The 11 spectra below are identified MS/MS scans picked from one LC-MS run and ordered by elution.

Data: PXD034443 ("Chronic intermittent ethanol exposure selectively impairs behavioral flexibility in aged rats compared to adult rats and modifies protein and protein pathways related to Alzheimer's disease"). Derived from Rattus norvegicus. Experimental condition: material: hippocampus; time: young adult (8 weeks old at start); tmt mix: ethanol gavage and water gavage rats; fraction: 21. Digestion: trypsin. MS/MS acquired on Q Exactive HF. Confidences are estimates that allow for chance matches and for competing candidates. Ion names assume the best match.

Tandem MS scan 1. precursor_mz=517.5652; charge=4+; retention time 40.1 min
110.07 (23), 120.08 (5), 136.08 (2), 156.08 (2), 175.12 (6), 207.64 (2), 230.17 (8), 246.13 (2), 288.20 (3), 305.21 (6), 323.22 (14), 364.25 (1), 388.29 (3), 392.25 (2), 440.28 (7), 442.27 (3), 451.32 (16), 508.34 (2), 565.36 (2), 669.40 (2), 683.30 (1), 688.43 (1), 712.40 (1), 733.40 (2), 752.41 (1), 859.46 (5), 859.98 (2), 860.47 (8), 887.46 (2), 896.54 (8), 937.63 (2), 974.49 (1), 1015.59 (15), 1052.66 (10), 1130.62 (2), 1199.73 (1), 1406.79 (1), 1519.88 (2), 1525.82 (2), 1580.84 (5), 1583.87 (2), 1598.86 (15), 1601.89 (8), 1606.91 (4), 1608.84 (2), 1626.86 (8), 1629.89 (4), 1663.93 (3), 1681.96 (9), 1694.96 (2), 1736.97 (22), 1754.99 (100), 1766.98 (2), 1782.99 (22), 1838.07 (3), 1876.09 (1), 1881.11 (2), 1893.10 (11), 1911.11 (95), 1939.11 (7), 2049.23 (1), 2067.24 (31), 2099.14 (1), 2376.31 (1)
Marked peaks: 175.12: y1, 1015.59: y6, 1130.62: y7, 392.25: b1, 937.63: b3, 1052.66: b4, 1199.73: b5, 1876.09: b9-NH3, 364.25: a1, 2067.24: p, 120.08: F immonium, 305.21: tag ion
Likeliest peptide: [TMTpro]-SLK[TMTpro]DFSSSK[TMTpro]R
Probability: 0.90
Mods: a TMTpro tag on the N-terminus, a TMTpro tag on K3 and a TMTpro tag on K9
Molecular formula: C73[13C]21H158N18[15N]6O26
Precursor error: +0.5 ppm
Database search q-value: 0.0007
Stretches of unproven order: L2-K3, S6-K9

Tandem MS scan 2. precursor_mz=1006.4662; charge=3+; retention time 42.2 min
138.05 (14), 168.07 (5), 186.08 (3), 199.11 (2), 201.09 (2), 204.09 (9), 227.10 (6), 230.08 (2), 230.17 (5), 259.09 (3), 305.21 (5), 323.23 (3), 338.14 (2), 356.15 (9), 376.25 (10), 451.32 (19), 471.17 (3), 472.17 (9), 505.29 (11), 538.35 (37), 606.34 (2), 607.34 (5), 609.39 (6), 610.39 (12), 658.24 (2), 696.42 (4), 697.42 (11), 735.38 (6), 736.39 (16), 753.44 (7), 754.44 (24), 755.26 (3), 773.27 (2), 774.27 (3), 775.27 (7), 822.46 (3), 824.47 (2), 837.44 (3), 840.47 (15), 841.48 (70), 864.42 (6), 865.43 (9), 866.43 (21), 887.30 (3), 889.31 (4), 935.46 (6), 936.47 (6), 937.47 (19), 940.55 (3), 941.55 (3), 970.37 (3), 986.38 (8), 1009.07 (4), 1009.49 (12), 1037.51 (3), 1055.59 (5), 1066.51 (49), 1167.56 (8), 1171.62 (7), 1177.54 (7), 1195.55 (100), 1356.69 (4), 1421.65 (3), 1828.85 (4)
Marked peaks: 451.32: y1, 538.35: y2, 609.39: y3, 696.42: y4, 753.44: y5, 840.47: y6, 376.25: b1, 505.29: b2, 606.34: b3, 735.38: b4, 864.42: b5, 935.46: b6, 822.46: y6-H2O, 305.21: tag ion, 936.47: b6+i
Likeliest peptide: [TMTpro]-AETEEAEEPEEDGEDNVSGSASK[TMTpro]
Probability: 0.99
Mods: a TMTpro tag on the N-terminus and a TMTpro tag on K23
Molecular formula: C110[13C]14H195N27[15N]4O55
Precursor error: +0.1 ppm
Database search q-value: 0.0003
Stretches of unproven order: E7-V17

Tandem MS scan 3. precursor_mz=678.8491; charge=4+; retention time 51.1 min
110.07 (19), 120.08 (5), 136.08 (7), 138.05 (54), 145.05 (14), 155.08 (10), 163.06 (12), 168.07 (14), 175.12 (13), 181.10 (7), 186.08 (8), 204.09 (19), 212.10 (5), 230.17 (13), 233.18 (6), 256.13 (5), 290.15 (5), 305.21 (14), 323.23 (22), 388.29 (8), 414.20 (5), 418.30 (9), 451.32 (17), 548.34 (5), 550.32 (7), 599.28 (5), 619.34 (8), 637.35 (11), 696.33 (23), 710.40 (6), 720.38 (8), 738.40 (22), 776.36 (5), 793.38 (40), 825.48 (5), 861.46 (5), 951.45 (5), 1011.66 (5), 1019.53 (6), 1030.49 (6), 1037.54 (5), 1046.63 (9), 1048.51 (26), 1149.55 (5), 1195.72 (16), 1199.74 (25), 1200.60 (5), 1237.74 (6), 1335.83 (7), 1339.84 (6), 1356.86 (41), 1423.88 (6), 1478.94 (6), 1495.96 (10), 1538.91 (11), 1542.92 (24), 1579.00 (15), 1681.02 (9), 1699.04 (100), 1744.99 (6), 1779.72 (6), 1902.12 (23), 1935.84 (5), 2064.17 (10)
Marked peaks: 175.12: y1, 599.28: y5, 696.33: y6, 793.38: y7, 951.45: y9, 1048.51: y10, 1149.55: y11, 550.32: b3, 637.35: b4, 738.40: b5, 1037.54: b8, 776.36: y7-NH3, 1030.49: y10-H2O, 619.34: b4-H2O, 720.38: b5-H2O, 1019.53: b8-H2O, 710.40: a5, 256.13: TPG internal, 414.20: PGSTA internal, 136.08: Y immonium, 305.21: tag ion
Likeliest peptide: [TMTpro]-SGTSTPTTPGSTAITPGTPPSYSSR
Probability: 0.90
Mods: a TMTpro tag on the N-terminus
Molecular formula: C109[13C]7H187N29[15N]2O43
Precursor error: +3.6 ppm
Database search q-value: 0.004
Stretches of unproven order: S1-T3, P6-T8, P9-I14, G17-T18, S21-S24

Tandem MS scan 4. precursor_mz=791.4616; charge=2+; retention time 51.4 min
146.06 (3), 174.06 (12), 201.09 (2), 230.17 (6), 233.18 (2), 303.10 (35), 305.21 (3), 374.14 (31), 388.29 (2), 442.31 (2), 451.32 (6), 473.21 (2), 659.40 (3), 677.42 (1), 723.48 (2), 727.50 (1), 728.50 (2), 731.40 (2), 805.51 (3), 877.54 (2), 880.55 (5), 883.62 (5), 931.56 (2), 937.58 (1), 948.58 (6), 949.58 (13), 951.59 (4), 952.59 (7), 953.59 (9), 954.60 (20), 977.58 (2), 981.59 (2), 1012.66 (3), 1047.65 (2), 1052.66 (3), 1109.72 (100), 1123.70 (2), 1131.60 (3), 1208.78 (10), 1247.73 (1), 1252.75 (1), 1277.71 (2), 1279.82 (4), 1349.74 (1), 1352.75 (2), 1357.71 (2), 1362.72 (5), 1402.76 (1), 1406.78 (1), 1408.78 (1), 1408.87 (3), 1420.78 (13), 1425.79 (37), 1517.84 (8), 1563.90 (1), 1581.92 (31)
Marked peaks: 451.32: y1, 883.62: y2, 1012.66: y3, 1109.72: y4, 1208.78: y5, 1279.82: y6, 1408.87: y7, 174.06: b1, 303.10: b2, 374.14: b3, 473.21: b4, 1131.60: b7, 146.06: a1, 1581.92: p, 201.09: EA internal, 659.40: PEK[TMTpro] internal, 305.21: tag ion
Likeliest peptide: [Acetyl]-MEAVPEK[TMTpro]K[TMTpro]
Probability: 0.99
Mods: acetylation on the N-terminus, a TMTpro tag on K7 and a TMTpro tag on K8
Molecular formula: C58[13C]14H122N12[15N]4O20S
Precursor error: -0.4 ppm
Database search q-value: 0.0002
Stretches of unproven order: none

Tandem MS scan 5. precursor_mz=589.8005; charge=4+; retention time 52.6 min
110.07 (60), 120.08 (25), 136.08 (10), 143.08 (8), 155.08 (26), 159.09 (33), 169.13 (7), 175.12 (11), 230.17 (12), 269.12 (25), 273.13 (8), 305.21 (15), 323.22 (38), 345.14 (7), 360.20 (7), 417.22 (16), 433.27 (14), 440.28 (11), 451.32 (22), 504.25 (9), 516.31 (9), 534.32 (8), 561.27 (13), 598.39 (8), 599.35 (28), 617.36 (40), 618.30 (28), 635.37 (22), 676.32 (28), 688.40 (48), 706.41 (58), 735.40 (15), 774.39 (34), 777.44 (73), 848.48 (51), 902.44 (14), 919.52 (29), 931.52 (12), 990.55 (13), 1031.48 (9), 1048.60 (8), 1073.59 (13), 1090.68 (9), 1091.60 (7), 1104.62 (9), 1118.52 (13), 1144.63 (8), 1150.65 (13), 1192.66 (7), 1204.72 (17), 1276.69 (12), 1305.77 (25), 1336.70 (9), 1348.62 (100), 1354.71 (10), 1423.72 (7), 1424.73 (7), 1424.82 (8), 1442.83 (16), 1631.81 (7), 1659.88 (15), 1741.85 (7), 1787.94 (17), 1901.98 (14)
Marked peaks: 175.12: y1, 360.20: y4, 417.22: y5, 504.25: y6, 561.27: y7, 618.30: y8, 774.39: y10, 902.44: y11, 1031.48: y12, 1118.52: y13, 433.27: b1, 534.32: b2, 635.37: b3, 706.41: b4, 777.44: b5, 848.48: b6, 919.52: b7, 990.55: b8, 1091.60: b9, 1348.62: y15-H2O, 516.31: b2-H2O, 617.36: b3-H2O, 688.40: b4-H2O, 1073.59: b9-H2O, 143.08: AA internal, 345.14: SEQ internal, 120.08: F immonium, 305.21: tag ion
Likeliest peptide: [TMTpro]-QTTAAAAATFSEQVGGGSGGAGR
Probability: 0.99
Mods: a TMTpro tag on the N-terminus
Molecular formula: C91[13C]7H159N29[15N]2O36
Precursor error: -0.4 ppm
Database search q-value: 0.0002
Stretches of unproven order: V14-G15, G20-G22

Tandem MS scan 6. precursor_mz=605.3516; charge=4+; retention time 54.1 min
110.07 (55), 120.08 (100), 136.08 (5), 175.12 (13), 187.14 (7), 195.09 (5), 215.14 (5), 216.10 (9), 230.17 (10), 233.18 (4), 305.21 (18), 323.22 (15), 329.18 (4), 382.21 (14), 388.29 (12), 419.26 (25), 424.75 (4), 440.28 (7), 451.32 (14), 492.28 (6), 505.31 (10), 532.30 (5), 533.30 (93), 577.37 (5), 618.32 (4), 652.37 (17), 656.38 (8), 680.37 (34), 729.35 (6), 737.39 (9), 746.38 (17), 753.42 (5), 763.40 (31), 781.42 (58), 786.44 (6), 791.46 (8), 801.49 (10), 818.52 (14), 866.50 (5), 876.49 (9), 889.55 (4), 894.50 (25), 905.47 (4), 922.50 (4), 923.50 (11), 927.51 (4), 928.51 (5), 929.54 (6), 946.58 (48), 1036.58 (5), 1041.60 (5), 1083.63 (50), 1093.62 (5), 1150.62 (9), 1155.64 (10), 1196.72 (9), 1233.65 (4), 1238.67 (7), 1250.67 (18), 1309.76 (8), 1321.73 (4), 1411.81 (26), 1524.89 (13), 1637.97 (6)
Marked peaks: 175.12: y1, 818.52: y4, 889.55: y5, 946.58: y6, 1083.63: y7, 1196.72: y8, 1411.81: y10, 1524.89: y11, 1637.97: y12, 419.26: b1, 533.30: b2, 680.37: b3, 781.42: b4, 894.50: b5, 801.49: y4-NH3, 763.40: b4-H2O, 876.49: b5-H2O, 505.31: a2, 652.37: a3, 753.42: a4, 866.50: a5, 187.14: TL-CO internal, 195.09: HG internal, 215.14: TL internal, 216.10: TN internal, 329.18: LTN internal, 110.07: H immonium, 120.08: F immonium, 305.21: tag ion
Likeliest peptide: [TMTpro]-NNFTLLTNLHGAPNK[TMTpro]R
Probability: 0.99
Mods: a TMTpro tag on the N-terminus and a TMTpro tag on K15
Molecular formula: C95[13C]14H178N28[15N]4O29
Precursor error: -0.6 ppm
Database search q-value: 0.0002
Stretches of unproven order: T7-N8, P13-K15

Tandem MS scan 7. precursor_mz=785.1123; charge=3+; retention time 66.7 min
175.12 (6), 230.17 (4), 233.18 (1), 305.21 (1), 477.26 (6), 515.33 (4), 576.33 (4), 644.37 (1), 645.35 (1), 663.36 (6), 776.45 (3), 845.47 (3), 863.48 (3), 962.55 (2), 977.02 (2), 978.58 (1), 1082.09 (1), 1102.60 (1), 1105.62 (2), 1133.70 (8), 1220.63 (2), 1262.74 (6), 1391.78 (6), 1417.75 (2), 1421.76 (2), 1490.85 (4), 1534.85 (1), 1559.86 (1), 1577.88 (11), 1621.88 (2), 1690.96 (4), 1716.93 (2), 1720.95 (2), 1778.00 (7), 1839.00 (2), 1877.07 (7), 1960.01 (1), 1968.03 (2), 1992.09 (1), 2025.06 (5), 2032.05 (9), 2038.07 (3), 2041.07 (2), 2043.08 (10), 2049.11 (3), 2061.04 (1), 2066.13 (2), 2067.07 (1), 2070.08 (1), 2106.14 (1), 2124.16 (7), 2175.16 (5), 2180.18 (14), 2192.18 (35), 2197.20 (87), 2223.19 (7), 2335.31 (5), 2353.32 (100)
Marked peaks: 175.12: y1, 515.33: y4, 644.37: y5, 1133.70: y7, 1262.74: y8, 1391.78: y9, 1490.85: y10, 1577.88: y11, 1690.96: y12, 1778.00: y13, 1877.07: y14, 1992.09: y15, 477.26: b2, 576.33: b3, 663.36: b4, 776.45: b5, 863.48: b6, 962.55: b7, 1220.63: b9, 1839.00: b12, 977.02: b13^2, 2066.13: b14, 1559.86: y11-H2O, 645.35: b4-H2O, 845.47: b6-H2O, 2049.11: b14-NH3, 2353.32: p, 305.21: tag ion
Likeliest peptide: [TMTpro]-GDVSISVEEGK[TMTpro]ENLLR
Probability: 0.99
Mods: a TMTpro tag on the N-terminus and a TMTpro tag on K11
Molecular formula: C89[13C]14H175N23[15N]4O34
Precursor error: +0.2 ppm
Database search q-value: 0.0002
Stretches of unproven order: G10-K11

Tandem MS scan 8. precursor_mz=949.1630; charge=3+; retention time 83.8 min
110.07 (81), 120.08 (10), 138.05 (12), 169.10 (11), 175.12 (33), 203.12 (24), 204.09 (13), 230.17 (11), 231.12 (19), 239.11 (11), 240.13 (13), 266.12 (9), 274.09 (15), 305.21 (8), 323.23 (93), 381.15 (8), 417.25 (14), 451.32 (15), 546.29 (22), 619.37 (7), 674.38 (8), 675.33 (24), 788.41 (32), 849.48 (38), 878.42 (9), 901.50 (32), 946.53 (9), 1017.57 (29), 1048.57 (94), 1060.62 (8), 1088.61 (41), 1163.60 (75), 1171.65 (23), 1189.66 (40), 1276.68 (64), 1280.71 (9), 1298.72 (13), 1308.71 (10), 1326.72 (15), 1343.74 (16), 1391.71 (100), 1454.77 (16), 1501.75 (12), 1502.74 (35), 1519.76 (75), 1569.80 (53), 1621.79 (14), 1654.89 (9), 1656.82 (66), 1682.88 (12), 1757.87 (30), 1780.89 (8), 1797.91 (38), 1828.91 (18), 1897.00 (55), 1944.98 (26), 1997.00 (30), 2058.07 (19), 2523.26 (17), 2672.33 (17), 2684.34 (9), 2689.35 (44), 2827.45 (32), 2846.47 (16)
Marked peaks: 175.12: y1, 417.25: y3, 546.29: y4, 675.33: y5, 788.41: y6, 901.50: y7, 1048.57: y8, 1163.60: y9, 1276.68: y10, 1391.71: y11, 1519.76: y12, 1656.82: y13, 1757.87: y14, 1828.91: y15, 1997.00: y17, 849.48: b5, 946.53: b6, 1017.57: b7, 1088.61: b8, 1189.66: b9, 1326.72: b10, 1454.77: b11, 1569.80: b12, 1682.88: b13, 1797.91: b14, 1944.98: b15, 2058.07: b16, 1501.75: y12-H2O, 1502.74: y12-NH3, 1171.65: b9-H2O, 1308.71: b10-H2O, 1780.89: b14-NH3, 1060.62: a8, 1298.72: a10, 1654.89: a13, 169.10: PA internal, 239.11: TH internal, 240.13: PAA internal, 266.12: HQ internal, 381.15: HQD internal, 110.07: H immonium, 120.08: F immonium, 305.21: tag ion
Likeliest peptide: [TMTpro]-MVISNPAATHQDIDFLIEEIER
Probability: 0.99
Mods: a TMTpro tag on the N-terminus
Molecular formula: C119[13C]7H202N30[15N]2O40S
Precursor error: +0.7 ppm
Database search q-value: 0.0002
Stretches of unproven order: M1-N5, I20-E21

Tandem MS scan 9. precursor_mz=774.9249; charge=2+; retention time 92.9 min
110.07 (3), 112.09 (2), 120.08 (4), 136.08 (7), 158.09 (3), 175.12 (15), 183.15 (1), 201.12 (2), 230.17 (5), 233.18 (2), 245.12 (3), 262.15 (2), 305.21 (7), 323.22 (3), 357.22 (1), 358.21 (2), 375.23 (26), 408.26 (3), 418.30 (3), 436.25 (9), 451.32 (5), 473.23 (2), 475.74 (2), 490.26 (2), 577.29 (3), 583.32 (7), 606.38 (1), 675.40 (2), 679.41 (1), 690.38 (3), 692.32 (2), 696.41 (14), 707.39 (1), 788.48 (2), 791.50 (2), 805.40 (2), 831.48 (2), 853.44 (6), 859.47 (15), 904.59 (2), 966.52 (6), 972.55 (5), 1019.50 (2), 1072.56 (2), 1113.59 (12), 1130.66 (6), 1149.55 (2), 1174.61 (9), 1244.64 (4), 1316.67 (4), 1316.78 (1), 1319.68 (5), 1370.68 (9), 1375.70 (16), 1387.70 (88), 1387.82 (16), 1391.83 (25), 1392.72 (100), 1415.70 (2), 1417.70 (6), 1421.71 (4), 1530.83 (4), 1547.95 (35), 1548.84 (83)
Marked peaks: 175.12: y1, 262.15: y2, 375.23: y3, 490.26: y4, 577.29: y5, 690.38: y6, 853.44: y7, 966.52: y8, 1113.59: y9, 436.25: b1, 583.32: b2, 696.41: b3, 859.47: b4, 972.55: b5, 1174.61: b7, 158.09: y1-NH3, 245.12: y2-NH3, 357.22: y3-H2O, 358.21: y3-NH3, 473.23: y4-NH3, 408.26: a1, 831.48: a4, 1548.84: p, 112.09: R-NH3 immonium, 120.08: F immonium, 136.08: Y immonium, 305.21: tag ion
Likeliest peptide: [TMTpro]-MFLYLSDLSR
Probability: 0.99
Mods: a TMTpro tag on the N-terminus
Molecular formula: C65[13C]7H114N14[15N]2O19S
Precursor error: +0.6 ppm
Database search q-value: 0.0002
Stretches of unproven order: none

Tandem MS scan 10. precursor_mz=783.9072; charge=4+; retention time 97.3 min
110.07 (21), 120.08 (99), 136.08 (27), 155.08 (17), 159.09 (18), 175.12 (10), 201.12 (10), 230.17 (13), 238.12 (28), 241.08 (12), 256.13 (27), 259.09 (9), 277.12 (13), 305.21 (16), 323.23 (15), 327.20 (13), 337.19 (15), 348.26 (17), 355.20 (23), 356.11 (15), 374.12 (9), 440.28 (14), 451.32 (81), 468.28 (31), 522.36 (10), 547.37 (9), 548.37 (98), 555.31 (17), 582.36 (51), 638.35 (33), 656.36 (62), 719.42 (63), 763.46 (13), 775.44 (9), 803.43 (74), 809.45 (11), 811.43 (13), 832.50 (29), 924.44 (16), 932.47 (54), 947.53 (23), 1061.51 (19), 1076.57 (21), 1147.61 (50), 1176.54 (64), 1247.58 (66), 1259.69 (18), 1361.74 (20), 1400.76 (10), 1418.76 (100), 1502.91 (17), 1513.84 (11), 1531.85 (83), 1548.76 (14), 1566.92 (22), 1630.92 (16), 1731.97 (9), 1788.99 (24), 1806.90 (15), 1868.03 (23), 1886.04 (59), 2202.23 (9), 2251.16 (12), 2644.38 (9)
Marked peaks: 451.32: y1, 582.36: y2, 719.42: y3, 832.50: y4, 947.53: y5, 1076.57: y6, 1147.61: y7, 1361.74: y9, 1418.76: y10, 1531.85: y11, 1630.92: y12, 1731.97: y13, 1788.99: y14, 1886.04: y15, 468.28: b1, 555.31: b2, 656.36: b3, 803.43: b4, 932.47: b5, 1061.51: b6, 1176.54: b7, 1247.58: b8, 1400.76: y10-H2O, 1513.84: y11-H2O, 1868.03: y15-H2O, 638.35: b3-H2O, 440.28: a1, 775.44: a4, 155.08: PG internal, 201.12: TV internal, 238.12: PGT-H2O internal, 241.08: EE-H2O internal, 256.13: PGT internal, 259.09: EE internal, 277.12: FE internal, 355.20: PGTV internal, 356.11: EED-H2O internal, 374.12: EED internal, 110.07: H immonium, 120.08: F immonium, 136.08: Y immonium, 305.21: tag ion
Likeliest peptide: [TMTpro]-YSTFEEDAPGTVIGTLAEDLHMK[TMTpro]
Probability: 0.99
Mods: a TMTpro tag on the N-terminus and a TMTpro tag on K23
Molecular formula: C127[13C]14H220N28[15N]4O45S
Precursor error: +0.5 ppm
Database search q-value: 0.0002
Stretches of unproven order: T15-L16

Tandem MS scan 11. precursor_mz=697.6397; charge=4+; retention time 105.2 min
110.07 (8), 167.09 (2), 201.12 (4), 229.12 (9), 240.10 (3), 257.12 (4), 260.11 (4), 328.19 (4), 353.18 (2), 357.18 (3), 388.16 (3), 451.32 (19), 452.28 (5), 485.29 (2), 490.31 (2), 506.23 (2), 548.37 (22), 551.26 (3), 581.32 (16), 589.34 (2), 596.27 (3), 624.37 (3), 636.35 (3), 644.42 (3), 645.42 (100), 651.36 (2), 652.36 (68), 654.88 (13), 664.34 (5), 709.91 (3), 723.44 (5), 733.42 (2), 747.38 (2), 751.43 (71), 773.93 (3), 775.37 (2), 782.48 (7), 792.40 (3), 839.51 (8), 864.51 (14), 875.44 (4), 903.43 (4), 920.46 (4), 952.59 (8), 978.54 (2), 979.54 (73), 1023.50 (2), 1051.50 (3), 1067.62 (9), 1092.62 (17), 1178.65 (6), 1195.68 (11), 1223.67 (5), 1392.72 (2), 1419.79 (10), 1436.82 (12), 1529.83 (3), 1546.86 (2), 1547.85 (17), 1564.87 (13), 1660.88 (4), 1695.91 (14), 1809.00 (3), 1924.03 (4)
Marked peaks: 451.32: y1, 548.37: y2, 645.42: y3, 782.48: y4, 839.51: y5, 952.59: y6, 1067.62: y7, 1195.68: y8, 654.88: y9^2, 1436.82: y10, 1564.87: y11, 1695.91: y12, 1809.00: y13, 1924.03: y14, 452.28: b1, 581.32: b2, 652.36: b3, 751.43: b4, 864.51: b5, 979.54: b6, 1092.62: b7, 1223.67: b8, 1178.65: y8-NH3, 589.34: y8-H2O^2, 1419.79: y10-NH3, 709.91: y10-H2O^2, 1546.86: y11-H2O, 1547.85: y11-NH3, 773.93: y11-H2O^2, 733.42: b4-H2O, 624.37: a3, 723.44: a4, 201.12: LD-CO internal, 229.12: LD internal, 257.12: QQ internal, 260.11: MQ internal, 328.19: VLD internal, 357.18: LQD internal, 388.16: MQQ internal, 110.07: H immonium
Likeliest peptide: [TMTpro]-FEAVLDLMQQLQDLGHPPK[TMTpro]
Probability: 0.99
Mods: a TMTpro tag on the N-terminus and a TMTpro tag on K19
Molecular formula: C114[13C]14H205N27[15N]4O35S
Precursor error: +0.4 ppm
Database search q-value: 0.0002
Stretches of unproven order: none